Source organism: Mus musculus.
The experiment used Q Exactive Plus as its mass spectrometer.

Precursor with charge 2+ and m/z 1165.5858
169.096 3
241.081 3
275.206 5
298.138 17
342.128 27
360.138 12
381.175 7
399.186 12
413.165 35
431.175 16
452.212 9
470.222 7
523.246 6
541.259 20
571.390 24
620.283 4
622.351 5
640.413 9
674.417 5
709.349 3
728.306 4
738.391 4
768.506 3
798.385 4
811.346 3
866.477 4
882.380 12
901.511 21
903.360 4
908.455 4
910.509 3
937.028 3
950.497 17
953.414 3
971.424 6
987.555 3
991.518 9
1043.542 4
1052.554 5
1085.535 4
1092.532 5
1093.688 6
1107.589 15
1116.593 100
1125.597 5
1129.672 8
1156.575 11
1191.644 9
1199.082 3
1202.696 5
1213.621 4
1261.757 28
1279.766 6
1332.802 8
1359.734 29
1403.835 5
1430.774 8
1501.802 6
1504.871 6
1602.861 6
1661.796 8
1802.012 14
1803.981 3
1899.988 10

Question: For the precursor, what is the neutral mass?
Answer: 2329.157 Da, i.e. (m/z − 1.00728) × 2.

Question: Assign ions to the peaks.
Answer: 275.206 = y2; 571.390 = y5; 738.391 = y6; 866.477 = y7; 1191.644 = y10; 1359.734 = y12; 1430.774 = y13; 1501.802 = y14; 1602.861 = y15; 1899.988 = y18; 950.497 = y18++; 360.138 = b3; 431.175 = b4; 728.306 = b7; 971.424 = b10; 1092.532 = b21++; 640.413 = y6-H3PO4; 768.506 = y7-H3PO4; 1261.757 = y12-H3PO4; 1332.802 = y13-H3PO4; 1403.835 = y14-H3PO4; 1504.871 = y15-H3PO4; 1802.012 = y18-H3PO4; 901.511 = y18-H3PO4++; 937.028 = y19-H3PO4++; 987.555 = y20-H3PO4++; 241.081 = b2-H2O; 342.128 = b3-H2O; 413.165 = b4-H2O; 811.346 = b8-H2O; 882.380 = b9-H2O; 953.414 = b10-H2O; 1661.796 = b17-H3PO4; 1043.542 = b21-H3PO4++; 1116.593 = parent-H3PO4++; 1156.575 = parent-H2O++; 169.096 = internal AP; 298.138 = internal PAE; 399.186 = internal ETAP; 470.222 = internal PAETA; 541.259 = internal PAETAA; 622.351 = internal PAPVEK

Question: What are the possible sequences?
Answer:
1) (+42.01)-SETAPAETAAPAPVEKS(+79.97)PAKKK: near certain, 99%

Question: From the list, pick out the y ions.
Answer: y2, y5, y6, y7, y10, y12, y13, y14, y15 and y18.

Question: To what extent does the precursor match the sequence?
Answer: Taking 1165.5856 as the calculated m/z, the error equals +0.2 ppm.

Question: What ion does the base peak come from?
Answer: m/z 1116.593, ion parent-H3PO4++, the whole peptide after loss of phosphoric acid.

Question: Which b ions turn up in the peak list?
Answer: b3, b4, b7, b10 and b21.